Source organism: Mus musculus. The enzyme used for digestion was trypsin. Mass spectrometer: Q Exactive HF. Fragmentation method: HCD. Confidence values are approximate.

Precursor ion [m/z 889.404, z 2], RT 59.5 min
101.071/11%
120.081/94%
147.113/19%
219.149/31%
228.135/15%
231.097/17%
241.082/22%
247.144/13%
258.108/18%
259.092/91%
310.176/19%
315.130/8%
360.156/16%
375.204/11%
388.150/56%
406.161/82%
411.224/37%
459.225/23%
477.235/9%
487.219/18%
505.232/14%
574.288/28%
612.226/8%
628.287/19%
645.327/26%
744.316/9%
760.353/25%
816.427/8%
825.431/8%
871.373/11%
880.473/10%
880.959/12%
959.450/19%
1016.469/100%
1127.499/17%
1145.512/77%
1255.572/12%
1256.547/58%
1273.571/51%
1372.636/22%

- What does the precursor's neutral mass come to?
  1776.793 Da. Working: subtract the proton mass 1.00728 from the m/z, then multiply by 2.

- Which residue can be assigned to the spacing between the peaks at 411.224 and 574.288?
  For a gap of 163.064, the match is tyrosine (Y), with residue mass 163.063.

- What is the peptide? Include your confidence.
  EEFVQEGAQDAYTYK
Posterior probability: 99%

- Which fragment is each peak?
  101.071 = imm Q | 120.081 = imm F | 147.113 = y1 | 219.149 = internal-FV-28 | 228.135 = internal-VQ | 231.097 = a2 | 241.082 = b2-18 | 247.144 = internal-FV | 258.108 = internal-QE | 259.092 = b2 | 310.176 = y2 | 315.130 = internal-QEG | 375.204 = internal-FVQ | 388.150 = b3-18 | 406.161 = b3 | 411.224 = y3 | 477.235 = a4 | 487.219 = b4-18 | 505.232 = b4 | 574.288 = y4 | 645.327 = y5 | 744.316 = b6-18 | 760.353 = y6 | 959.450 = y8 | 1016.469 = y9 | 1127.499 = y10-18 | 1145.512 = y10 | 1256.547 = y11-17 | 1273.571 = y11 | 1372.636 = y12

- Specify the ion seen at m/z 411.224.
  m/z 411.224 is y3: the last 3 residues (TYK), charge 1+.